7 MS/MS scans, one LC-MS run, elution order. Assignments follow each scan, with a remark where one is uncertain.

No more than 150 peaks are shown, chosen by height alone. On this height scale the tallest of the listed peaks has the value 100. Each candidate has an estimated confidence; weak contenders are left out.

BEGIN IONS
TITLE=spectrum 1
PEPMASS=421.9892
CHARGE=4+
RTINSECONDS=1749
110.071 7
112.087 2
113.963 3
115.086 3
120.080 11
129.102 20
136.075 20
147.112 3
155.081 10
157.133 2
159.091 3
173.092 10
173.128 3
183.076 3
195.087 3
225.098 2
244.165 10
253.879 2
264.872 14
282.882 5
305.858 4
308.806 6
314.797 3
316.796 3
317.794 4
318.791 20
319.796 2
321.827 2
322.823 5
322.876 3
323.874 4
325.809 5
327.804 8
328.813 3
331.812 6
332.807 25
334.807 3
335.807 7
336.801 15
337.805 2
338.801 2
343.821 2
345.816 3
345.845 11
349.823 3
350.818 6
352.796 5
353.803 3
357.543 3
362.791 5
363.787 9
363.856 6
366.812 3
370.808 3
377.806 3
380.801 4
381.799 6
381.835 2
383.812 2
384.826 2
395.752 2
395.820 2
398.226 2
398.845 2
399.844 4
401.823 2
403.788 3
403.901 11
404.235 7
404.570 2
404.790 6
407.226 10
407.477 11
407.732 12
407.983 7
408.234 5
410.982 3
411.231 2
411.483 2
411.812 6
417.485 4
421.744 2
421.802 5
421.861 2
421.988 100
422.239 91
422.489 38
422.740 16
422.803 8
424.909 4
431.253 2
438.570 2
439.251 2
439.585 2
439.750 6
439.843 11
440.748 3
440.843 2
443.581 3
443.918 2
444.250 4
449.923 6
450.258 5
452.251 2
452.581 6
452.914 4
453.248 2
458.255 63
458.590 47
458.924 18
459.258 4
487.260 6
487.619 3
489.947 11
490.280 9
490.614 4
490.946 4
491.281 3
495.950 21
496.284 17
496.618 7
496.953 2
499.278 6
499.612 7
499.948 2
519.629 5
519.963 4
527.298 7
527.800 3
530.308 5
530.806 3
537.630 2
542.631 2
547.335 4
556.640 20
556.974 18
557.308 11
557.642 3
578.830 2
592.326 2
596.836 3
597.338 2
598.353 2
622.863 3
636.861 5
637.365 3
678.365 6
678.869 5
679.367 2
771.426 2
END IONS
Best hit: KAKAKDQTKAQAAAPAS
Probability: 0.45
Other candidates: other (0.55)
What each peak is:
- y9^2, 407.732
- y9^2 isotope, 408.234
- precursor-H2O^4, 417.485
- y10^2, 458.255
- y6, 487.260
- y15^3, 495.950
- y15^3 isotope, 496.284
- y15^3 2nd isotope, 496.618
- y15^3 3rd isotope, 496.953
- y16^3, 519.629
- y16^3 isotope, 519.963
- b16^3, 527.298

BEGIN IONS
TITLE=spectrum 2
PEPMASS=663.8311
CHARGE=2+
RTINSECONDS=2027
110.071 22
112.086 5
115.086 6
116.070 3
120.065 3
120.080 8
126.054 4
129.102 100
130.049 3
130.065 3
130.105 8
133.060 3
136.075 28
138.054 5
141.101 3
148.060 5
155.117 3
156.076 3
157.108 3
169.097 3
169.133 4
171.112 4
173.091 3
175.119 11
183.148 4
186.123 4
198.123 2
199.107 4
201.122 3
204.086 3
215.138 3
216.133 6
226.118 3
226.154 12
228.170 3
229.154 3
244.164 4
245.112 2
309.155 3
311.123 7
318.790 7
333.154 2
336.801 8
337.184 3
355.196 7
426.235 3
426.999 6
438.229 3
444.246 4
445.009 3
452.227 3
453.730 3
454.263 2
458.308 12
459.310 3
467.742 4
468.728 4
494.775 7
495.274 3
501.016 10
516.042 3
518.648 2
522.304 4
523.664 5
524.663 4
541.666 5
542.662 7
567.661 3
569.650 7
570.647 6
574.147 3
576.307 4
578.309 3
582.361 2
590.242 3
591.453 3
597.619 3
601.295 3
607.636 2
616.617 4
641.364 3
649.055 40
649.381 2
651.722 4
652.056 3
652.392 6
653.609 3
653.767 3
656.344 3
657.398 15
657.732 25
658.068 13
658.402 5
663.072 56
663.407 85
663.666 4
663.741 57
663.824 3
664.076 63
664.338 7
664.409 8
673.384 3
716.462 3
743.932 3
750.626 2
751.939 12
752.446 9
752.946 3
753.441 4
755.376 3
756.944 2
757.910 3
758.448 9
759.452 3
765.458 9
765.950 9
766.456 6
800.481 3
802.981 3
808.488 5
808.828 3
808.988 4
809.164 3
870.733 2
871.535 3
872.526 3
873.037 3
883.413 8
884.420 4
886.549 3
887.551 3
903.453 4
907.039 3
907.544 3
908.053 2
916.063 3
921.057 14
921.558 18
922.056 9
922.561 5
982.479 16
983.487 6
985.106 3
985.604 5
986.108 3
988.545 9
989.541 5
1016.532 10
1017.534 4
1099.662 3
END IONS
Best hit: KPETPQDSSGLAP
Probability: 0.30
Other candidates: other (0.70)
What each peak is:
- y1, 116.070
- y2-H2O, 169.097
- b2, 226.154
- b3-H2O, 337.184
- b3, 355.196
- y5-H2O, 426.235
- b4-H2O, 438.229
- y5, 444.246
- precursor^2, 663.824
- b8, 883.413
- b8 isotope, 884.420

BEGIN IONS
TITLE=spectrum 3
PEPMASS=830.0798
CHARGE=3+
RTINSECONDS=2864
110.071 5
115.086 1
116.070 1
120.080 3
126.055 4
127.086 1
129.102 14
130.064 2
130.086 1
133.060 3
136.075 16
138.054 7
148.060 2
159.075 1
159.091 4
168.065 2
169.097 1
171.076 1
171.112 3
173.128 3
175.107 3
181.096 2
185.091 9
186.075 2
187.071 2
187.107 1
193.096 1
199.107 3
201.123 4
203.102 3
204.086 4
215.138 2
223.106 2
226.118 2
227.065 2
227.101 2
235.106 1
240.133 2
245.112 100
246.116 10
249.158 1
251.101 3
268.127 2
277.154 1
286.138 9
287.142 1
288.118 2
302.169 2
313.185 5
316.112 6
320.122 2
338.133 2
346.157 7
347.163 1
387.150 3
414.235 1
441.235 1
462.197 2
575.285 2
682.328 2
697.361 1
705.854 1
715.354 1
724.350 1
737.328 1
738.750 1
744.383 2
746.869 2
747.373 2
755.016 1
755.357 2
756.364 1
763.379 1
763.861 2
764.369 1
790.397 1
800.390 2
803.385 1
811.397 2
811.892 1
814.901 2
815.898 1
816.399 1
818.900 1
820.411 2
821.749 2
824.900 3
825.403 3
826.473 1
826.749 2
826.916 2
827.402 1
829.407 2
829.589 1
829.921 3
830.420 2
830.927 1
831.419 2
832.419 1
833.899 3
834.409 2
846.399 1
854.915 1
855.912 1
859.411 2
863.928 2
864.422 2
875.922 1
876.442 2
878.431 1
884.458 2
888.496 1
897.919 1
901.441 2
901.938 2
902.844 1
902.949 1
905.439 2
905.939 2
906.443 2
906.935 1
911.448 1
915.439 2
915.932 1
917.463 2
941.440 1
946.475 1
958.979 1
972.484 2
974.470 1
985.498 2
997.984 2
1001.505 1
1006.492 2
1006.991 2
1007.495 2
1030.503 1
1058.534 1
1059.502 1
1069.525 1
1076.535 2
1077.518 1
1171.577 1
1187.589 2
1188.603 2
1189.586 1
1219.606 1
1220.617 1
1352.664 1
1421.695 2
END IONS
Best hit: TTTPSKQSNNKYAASSYLSLTPE
Probability: 0.99
Other candidates: -
Residues the ladder does not order: T3-Q7, S8-N10, Y12-A13, L18-L20
What each peak is:
- immonium Y, 136.075
- y1, 148.060
- internal AS, 159.075
- internal TP-CO, 171.112
- internal LS-CO, 173.128
- a2, 175.107
- internal TP-H2O, 181.096
- b2-H2O, 185.091
- internal TP, 199.107
- internal LS, 201.123
- b2, 203.102
- internal LT, 215.138
- internal SY-CO, 223.106
- y2-H2O, 227.101
- internal YA, 235.106
- y2, 245.112
- y2 isotope, 246.116
- internal YL-CO, 249.158
- internal SY, 251.101
- internal YL, 277.154
- b3-H2O, 286.138
- b3-H2O isotope, 287.142
- internal SLT, 302.169
- internal PSK, 313.185
- internal SSY-H2O, 320.122
- internal SSY, 338.133
- y3, 346.157
- y3 isotope, 347.163
- internal TPSK, 414.235
- y4-H2O, 441.235
- y13^2, 715.354
- b7, 744.383
- b14^2, 746.869
- b14^2 isotope, 747.373
- y14-H2O^2, 763.379
- y14-NH3^2, 763.861
- y14-NH3^2 isotope, 764.369
- b16-H2O^2, 824.900
- b16-H2O^2 isotope, 825.403
- b16^2, 833.899
- b17^2, 915.439
- b19-H2O^2, 1006.492
- b19-H2O^2 isotope, 1006.991
- b19-H2O^2 2nd isotope, 1007.495
- b10, 1059.502
- b11, 1187.589
- b11 isotope, 1188.603
- b13, 1421.695

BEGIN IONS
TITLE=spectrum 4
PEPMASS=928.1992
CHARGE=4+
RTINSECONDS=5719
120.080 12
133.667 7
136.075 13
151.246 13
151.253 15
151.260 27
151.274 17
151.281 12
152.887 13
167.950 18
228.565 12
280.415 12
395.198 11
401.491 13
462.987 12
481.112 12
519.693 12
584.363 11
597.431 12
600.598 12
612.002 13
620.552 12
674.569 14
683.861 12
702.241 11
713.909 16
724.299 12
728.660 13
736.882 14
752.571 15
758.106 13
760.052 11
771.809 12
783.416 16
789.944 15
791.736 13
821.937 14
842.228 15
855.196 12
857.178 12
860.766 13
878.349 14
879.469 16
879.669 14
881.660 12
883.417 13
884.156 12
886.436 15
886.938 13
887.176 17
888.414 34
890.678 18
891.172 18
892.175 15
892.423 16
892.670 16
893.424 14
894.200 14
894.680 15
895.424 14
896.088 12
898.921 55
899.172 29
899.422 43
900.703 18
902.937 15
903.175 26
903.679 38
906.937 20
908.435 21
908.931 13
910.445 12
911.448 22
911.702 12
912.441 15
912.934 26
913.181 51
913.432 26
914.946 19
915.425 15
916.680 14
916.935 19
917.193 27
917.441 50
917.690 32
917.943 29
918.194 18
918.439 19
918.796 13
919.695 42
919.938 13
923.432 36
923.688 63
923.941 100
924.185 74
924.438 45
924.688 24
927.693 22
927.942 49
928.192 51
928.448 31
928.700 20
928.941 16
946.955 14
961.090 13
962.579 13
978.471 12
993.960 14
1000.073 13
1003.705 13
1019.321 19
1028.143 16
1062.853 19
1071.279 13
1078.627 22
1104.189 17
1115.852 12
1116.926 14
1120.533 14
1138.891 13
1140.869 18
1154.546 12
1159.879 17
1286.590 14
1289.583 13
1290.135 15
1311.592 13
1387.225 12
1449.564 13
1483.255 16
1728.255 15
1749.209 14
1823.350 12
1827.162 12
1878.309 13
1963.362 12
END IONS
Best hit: no reliable match

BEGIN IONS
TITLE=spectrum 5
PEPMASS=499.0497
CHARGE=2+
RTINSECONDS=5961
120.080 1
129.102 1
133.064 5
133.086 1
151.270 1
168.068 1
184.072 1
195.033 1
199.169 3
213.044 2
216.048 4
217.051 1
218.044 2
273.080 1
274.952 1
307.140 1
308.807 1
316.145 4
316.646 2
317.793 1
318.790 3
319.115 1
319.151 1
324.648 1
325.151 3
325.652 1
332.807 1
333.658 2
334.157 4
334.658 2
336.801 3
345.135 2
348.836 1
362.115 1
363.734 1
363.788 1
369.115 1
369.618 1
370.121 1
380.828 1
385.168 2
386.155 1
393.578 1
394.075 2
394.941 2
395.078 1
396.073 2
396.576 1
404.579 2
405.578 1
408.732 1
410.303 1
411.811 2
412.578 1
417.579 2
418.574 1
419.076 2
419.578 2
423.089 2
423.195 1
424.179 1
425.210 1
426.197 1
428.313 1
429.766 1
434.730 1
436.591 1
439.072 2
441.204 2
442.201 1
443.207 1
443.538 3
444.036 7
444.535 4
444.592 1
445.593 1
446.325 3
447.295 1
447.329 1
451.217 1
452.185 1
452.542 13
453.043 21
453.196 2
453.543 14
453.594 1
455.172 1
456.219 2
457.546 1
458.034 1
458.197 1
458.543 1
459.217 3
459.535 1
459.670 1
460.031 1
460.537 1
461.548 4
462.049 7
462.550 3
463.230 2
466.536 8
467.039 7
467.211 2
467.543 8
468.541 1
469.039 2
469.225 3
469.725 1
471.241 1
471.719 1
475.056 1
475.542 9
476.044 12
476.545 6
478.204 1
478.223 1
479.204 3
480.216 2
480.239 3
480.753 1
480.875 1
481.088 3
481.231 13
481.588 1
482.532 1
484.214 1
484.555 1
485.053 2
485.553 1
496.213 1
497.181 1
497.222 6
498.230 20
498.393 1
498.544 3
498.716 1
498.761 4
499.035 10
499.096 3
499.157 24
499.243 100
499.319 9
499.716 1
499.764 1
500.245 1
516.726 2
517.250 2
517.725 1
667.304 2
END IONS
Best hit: unknown

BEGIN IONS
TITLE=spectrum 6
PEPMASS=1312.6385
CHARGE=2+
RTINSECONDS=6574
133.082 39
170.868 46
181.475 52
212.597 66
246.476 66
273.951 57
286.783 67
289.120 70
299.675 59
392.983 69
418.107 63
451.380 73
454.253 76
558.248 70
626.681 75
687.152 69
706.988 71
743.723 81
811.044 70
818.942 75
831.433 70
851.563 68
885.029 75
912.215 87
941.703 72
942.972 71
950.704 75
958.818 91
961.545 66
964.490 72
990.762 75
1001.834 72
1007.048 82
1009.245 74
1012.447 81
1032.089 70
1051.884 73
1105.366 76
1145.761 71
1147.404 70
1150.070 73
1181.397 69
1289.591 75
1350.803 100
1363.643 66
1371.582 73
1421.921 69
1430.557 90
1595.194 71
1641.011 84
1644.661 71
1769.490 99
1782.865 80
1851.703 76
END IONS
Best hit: no peptide assigned

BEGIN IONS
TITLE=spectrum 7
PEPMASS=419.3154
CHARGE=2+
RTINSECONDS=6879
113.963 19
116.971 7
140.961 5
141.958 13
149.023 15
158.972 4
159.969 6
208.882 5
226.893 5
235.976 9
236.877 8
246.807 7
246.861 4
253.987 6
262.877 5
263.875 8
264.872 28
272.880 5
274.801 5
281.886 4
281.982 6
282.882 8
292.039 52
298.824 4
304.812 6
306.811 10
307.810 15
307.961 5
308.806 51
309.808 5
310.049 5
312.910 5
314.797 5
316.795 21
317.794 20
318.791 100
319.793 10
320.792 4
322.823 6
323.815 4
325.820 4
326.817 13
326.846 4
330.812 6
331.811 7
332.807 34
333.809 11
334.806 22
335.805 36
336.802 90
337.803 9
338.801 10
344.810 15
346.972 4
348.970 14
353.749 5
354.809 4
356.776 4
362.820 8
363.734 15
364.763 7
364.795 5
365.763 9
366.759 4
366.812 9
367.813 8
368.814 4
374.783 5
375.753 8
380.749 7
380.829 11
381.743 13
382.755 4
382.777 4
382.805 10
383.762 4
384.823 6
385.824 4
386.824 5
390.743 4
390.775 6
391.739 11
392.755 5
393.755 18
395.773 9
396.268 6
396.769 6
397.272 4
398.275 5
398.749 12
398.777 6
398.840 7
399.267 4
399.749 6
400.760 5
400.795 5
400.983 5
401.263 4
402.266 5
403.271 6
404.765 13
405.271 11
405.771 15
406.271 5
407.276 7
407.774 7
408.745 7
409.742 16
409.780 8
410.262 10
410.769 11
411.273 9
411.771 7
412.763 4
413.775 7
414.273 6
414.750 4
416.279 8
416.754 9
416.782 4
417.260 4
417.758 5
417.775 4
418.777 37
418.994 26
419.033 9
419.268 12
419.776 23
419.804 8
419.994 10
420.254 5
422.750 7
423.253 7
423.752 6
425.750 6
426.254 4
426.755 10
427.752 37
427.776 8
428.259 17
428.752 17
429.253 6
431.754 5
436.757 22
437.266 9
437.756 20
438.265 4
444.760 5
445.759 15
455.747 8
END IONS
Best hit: unassigned

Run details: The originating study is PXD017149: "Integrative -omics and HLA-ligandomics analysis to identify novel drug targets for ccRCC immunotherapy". The biological source of the sample is Homo sapiens. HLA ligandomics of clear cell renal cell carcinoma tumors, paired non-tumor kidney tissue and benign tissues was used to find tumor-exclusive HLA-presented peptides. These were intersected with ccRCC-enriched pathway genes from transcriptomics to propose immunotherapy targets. Sample details: material: tumor tissue; clinical group: clear cell renal cell carcinoma; extract: HLA class II peptides (Tü39 and L243 immunoprecipitation). Digestion enzyme: none used. Acquired on LTQ Orbitrap with HCD.